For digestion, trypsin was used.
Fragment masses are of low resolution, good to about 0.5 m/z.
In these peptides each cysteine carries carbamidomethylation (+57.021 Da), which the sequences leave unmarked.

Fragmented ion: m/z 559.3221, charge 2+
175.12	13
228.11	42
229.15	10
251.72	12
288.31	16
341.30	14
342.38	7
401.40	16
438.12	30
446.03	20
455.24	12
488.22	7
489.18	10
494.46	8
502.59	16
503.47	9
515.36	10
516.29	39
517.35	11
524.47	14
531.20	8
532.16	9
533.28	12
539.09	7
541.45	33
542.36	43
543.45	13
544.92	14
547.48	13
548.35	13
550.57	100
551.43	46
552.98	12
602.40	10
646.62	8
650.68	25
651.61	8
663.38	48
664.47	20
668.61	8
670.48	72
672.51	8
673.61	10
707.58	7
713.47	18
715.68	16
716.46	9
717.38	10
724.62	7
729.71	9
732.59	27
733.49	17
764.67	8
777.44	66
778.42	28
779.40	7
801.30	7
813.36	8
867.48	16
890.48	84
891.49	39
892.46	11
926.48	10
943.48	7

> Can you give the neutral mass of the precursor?
The value is 1116.630 Da, the product of (m/z − 1.00728) and 2.

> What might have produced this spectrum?
* LNLNFDLIR | 99%

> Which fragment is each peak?
  175.12 y1
  228.11 b2
  288.31 y2
  341.30 b3
  401.40 y3
  446.03 y7^2
  455.24 b4
  516.29 y4
  517.35 y4+i
  550.57 precursor-18^2
  602.40 b5
  663.38 y5
  664.47 y5+i
  717.38 b6
  777.44 y6
  778.42 y6+i
  813.36 b7-17
  890.48 y7
  891.49 y7+i
  926.48 b8-17
  943.48 b8

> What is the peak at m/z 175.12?
The peak at m/z 175.12 is y1: the last residue (R), charge 1+.